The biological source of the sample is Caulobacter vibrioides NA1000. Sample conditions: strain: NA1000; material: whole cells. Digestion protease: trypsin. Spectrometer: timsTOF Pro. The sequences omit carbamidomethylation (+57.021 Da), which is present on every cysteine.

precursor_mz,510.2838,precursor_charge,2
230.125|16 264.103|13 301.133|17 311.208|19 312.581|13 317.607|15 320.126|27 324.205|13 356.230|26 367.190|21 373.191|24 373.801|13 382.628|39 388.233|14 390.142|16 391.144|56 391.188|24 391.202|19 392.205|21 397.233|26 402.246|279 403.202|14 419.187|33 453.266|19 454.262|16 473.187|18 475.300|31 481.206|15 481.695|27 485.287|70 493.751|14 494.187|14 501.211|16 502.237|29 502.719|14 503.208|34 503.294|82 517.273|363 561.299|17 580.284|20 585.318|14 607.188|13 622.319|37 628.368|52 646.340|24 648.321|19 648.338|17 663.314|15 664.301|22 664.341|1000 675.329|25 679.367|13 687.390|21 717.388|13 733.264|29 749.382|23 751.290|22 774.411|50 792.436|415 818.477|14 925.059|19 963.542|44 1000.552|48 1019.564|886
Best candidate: GGLKFDGVAR
How sure: 99%
Chemical formula: C45H74N14O13; Calculated mass: 1018.5560 Da; Cleavages seen: 6 of 9; Protein match: Type I protein secretion ATP-binding protein RsaD (rsaD, A0A0H3C5F7); Location: 88-97; Taxon: Caulobacter vibrioides; Observed mass: 1018.553 Da
Annotation:
mz,ion
320.126,int(FDG)
356.230,b4
402.246,y4
453.266,y8(2+)
475.300,a5
485.287,b5-H2O
503.294,b5
517.273,y5
664.341,y6
774.411,b8
792.436,y7
1019.564,prec